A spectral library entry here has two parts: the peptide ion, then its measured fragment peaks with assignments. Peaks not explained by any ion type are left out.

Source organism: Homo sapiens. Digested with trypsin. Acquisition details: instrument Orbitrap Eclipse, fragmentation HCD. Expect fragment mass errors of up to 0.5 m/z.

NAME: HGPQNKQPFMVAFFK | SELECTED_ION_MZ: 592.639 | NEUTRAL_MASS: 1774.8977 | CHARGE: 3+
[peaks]
(120.0,6) <immonium F>
(129.1,11) <y1-H2O>
(147.1,7) <y1>
(493.4,100) <y8^2>
(512.2,5) <y4>
(790.5,22) <b7>
(791.6,25) <y13^2>
Match probability: 98%

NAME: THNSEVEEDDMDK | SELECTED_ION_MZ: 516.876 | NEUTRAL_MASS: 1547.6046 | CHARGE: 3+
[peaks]
(110.1,11) <immonium H>
(129.1,25) <y1-H2O>
(147.0,12) <y1>
(239.1,31) <b2>
(262.1,38) <y2>
(353.1,20) <b3>
(393.2,30) <y3>
(440.2,21) <b4>
(508.3,55) <y4>
(541.3,19) <a5>
(551.2,30) <b5-H2O>
(569.2,100) <b5>
(570.2,18) <b5 M+1>
(606.3,11) <y5-NH3>
(623.3,49) <y5>
(624.2,13) <y5 M+1>
(650.3,23) <b6-H2O>
(668.3,25) <b6>
(669.3,12) <b6 M+1>
(752.4,45) <y6>
(753.4,12) <y6 M+1>
(797.4,22) <b7>
(881.4,44) <y7>
(882.2,15) <y7 M+1>
Match probability: 99%